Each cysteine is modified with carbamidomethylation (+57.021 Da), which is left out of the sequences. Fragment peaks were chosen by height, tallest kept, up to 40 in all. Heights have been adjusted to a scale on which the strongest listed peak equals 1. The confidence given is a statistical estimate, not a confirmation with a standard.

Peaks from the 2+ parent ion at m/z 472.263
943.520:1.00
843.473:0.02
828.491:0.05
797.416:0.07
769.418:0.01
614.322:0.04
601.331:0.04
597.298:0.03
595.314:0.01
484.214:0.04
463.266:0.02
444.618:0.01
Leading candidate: DRPDIK(lac)K (prob. 75%)
Annotation:
943.520: parent
797.416: b6
828.491: y6
484.214: b4
597.298: b5
463.266: parent-18(2+)
769.418: a6

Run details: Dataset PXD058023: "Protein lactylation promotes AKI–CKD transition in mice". This one is from Mus musculus. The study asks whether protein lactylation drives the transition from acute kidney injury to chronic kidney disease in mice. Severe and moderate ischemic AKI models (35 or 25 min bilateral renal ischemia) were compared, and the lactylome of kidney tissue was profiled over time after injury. Experimental condition: material: kidney. Digested with trypsin. Measured on timsTOF Pro. Peaks come from MaxQuant's processed lists, in which most multiply charged fragments are given as 1+.